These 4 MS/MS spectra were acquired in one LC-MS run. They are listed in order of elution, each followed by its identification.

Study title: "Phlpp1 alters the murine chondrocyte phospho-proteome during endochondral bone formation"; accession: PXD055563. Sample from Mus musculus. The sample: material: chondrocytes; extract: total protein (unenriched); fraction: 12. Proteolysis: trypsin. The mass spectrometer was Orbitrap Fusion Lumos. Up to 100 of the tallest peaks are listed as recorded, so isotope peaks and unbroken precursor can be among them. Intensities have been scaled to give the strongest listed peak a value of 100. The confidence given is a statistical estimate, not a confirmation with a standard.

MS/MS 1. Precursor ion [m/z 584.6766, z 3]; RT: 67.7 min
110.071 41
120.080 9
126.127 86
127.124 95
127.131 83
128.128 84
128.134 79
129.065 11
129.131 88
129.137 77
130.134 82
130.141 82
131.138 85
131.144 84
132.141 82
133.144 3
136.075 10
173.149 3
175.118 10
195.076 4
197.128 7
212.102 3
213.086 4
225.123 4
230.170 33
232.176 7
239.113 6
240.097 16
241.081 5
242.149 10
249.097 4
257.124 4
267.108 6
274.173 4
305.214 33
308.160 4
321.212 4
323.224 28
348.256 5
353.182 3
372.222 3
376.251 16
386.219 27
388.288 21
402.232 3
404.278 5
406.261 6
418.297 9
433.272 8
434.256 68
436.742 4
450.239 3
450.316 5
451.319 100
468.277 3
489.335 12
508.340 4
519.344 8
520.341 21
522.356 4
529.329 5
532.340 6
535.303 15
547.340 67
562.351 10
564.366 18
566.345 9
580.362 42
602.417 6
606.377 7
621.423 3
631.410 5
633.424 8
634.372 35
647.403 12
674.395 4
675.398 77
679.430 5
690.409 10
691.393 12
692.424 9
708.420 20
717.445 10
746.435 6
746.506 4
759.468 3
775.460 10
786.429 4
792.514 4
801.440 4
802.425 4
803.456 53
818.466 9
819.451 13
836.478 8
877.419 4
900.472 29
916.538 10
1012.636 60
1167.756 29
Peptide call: (tmtpro)-ELQQLQQEK(tmtpro)
ID confidence: high, 99%
Calculated monoisotopic mass: 1751.0074 Da; Share of listed intensity explained: 71%; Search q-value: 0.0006; Source protein: Nitric oxide-associated protein 1 (Noa1, Q9JJG9); Location: 94-102; Measured neutral mass: 1751.008 Da
Labelled peaks:
126.127 → reporter
127.124 → reporter
127.131 → reporter
128.128 → reporter
128.134 → reporter
129.131 → reporter
129.137 → reporter
130.134 → reporter
130.141 → reporter
131.138 → reporter
131.144 → reporter
132.141 → reporter
133.144 → reporter
242.149 → int(LQ)
257.124 → int(QQ)
305.214 → cleaved tag
406.261 → a_1
434.256 → b_1
451.319 → y_1
519.344 → a_2
529.329 → b_2-H2O
547.340 → b_2
562.351 → y_2-H2O
580.362 → y_2
647.403 → a_3
675.398 → b_3
690.409 → y_3-H2O
691.393 → y_3-NH3
708.420 → y_3
775.460 → a_4
786.429 → b_4-NH3
803.456 → b_4
818.466 → y_4-H2O
819.451 → y_4-NH3
836.478 → y_4
916.538 → b_5

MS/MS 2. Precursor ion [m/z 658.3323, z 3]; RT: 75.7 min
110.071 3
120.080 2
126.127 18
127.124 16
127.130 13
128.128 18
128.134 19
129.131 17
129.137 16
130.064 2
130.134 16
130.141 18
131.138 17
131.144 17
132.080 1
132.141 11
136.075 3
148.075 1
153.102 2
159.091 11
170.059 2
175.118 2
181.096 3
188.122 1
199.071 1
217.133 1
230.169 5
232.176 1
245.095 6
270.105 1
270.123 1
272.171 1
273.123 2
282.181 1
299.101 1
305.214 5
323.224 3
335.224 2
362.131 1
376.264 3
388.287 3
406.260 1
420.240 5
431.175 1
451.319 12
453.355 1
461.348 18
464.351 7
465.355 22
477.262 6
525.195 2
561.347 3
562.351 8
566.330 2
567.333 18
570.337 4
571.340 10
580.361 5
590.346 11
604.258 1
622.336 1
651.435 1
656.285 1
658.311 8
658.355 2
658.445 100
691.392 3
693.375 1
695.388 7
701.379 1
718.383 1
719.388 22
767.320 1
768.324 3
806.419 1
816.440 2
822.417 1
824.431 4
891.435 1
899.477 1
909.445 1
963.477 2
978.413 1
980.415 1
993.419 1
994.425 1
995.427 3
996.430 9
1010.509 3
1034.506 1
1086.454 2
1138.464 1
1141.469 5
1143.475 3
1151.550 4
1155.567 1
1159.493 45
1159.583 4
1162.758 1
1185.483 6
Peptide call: (tmtpro)-DGIEPM(ox)WEDEK(tmtpro)
ID confidence: high, 99%
Calculated monoisotopic mass: 1971.9745 Da; Share of listed intensity explained: 46%; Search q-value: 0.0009; Source protein: Eukaryotic translation initiation factor 4E (Eif4e, P63073); Location: 96-106; Measured neutral mass: 1971.975 Da
Labelled peaks:
126.127 → reporter
127.124 → reporter
127.130 → reporter
128.128 → reporter
128.134 → reporter
129.131 → reporter
129.137 → reporter
130.134 → reporter
130.141 → reporter
131.138 → reporter
131.144 → reporter
132.141 → reporter
159.091 → imm(W)
305.214 → cleaved tag
420.240 → b_1
431.175 → int(PM(ox)W)
451.319 → y_1
477.262 → b_2
562.351 → a_3
580.361 → y_2
590.346 → b_3
691.392 → a_4
695.388 → y_3
701.379 → b_4-H2O
719.388 → b_4
806.419 → y_4-H2O
816.440 → b_5
824.431 → y_4
899.477 → b_6-CH4SO
963.477 → b_6
1010.509 → y_5

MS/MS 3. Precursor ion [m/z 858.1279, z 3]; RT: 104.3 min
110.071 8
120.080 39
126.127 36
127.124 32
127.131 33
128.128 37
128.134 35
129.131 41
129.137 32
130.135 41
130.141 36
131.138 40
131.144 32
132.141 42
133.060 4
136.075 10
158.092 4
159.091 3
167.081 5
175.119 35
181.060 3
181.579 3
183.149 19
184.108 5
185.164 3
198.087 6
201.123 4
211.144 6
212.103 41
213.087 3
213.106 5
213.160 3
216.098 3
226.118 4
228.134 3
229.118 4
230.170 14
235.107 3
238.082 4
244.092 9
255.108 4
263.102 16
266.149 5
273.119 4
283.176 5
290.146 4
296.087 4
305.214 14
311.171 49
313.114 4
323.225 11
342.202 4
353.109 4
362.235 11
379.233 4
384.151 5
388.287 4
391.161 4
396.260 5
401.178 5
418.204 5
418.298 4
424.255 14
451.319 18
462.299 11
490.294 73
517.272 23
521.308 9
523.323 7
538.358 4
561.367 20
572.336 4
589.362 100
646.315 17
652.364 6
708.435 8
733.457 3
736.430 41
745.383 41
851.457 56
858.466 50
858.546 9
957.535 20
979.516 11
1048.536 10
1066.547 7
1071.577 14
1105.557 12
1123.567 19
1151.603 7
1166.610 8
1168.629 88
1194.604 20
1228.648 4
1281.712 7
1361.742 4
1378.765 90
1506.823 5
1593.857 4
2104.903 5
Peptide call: (tmtpro)-GQVFDQSGAPLPNVIVEVQDR
ID confidence: high, 99%
Calculated monoisotopic mass: 2571.3618 Da; Share of listed intensity explained: 88%; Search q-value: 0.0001; Source protein: Carboxypeptidase M (Cpm, Q80V42); Location: 317-337; Measured neutral mass: 2571.362 Da
Labelled peaks:
120.080 → imm(F)
126.127 → reporter
127.124 → reporter
127.131 → reporter
128.128 → reporter
128.134 → reporter
129.131 → reporter
129.137 → reporter
130.135 → reporter
130.141 → reporter
131.138 → reporter
131.144 → reporter
132.141 → reporter
158.092 → y_1-NH3
175.119 → y_1
183.149 → int(PL-CO)
184.108 → int(PN-CO)
185.164 → int(VI-CO)
198.087 → int(QS-H2O)
201.123 → int(VE-CO)
211.144 → int(PL)
212.103 → int(PN)
213.106 → int(PN) 13C
213.160 → int(VI)
216.098 → int(QS)
226.118 → int(GAP)
228.134 → int(QV)
229.118 → int(VE)
235.107 → int(FD-CO)
244.092 → int(DQ)
263.102 → int(FD)
273.119 → y_2-NH3
290.146 → y_2
305.214 → cleaved tag
311.171 → int(PNV)
342.202 → int(IVE)
362.235 → b_1
379.233 → int(APLP)
391.161 → int(FDQ)
401.178 → y_3-NH3
418.204 → y_3
424.255 → int(LPNV)
462.299 → a_2
490.294 → b_2
517.272 → y_4
521.308 → int(PLPNV)
523.323 → int(PNVIV)
561.367 → a_3
572.336 → b_3-NH3
589.362 → b_3
646.315 → y_5
652.364 → int(PNVIVE)
708.435 → a_4
736.430 → b_4
745.383 → y_6
851.457 → b_5
957.535 → y_8
979.516 → b_6
1048.536 → b_7-H2O
1066.547 → b_7
1071.577 → y_9
1105.557 → b_8-H2O
1123.567 → b_8
1151.603 → y_10-NH3
1166.610 → a_9
1168.629 → y_10
1194.604 → b_9
1281.712 → y_11
1361.742 → y_12-NH3
1378.765 → y_12
1506.823 → y_14
1593.857 → y_15

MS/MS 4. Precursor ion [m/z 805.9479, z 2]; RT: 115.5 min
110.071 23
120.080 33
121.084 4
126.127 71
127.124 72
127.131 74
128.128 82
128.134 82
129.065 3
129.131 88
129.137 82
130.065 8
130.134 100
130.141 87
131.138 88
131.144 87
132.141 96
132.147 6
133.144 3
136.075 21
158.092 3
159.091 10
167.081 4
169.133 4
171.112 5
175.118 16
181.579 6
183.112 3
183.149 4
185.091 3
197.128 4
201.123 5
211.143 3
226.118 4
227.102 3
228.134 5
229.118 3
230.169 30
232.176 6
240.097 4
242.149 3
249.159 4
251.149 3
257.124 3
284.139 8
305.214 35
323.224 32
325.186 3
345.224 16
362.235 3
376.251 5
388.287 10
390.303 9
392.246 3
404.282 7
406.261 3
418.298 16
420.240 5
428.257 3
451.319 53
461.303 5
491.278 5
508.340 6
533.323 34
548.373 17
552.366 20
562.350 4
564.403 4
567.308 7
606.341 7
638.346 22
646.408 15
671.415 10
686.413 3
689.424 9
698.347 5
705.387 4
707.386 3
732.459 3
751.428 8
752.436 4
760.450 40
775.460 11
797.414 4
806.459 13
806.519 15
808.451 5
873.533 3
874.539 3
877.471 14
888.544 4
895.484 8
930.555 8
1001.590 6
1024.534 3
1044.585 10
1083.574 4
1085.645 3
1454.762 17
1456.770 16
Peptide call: (tmtpro)-FDMVQLIDVAR
ID confidence: fairly high, 90%
Calculated monoisotopic mass: 1609.8823 Da; Share of listed intensity explained: 63%; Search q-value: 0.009; Source protein: Serine/threonine-protein kinase A-Raf (Araf, P04627); Location: 399-409; Measured neutral mass: 1609.881 Da
Labelled peaks:
120.080 → imm(F)
121.084 → imm(F) 13C
126.127 → reporter
127.124 → reporter
127.131 → reporter
128.128 → reporter
128.134 → reporter
129.131 → reporter
129.137 → reporter
130.134 → reporter
130.141 → reporter
131.138 → reporter
131.144 → reporter
132.141 → reporter
132.147 → reporter
133.144 → reporter
158.092 → y_1-NH3
175.118 → y_1
305.214 → cleaved tag
345.224 → y_3
567.308 → b_2
686.413 → y_6
698.347 → b_3
797.414 → b_4
1044.585 → y_9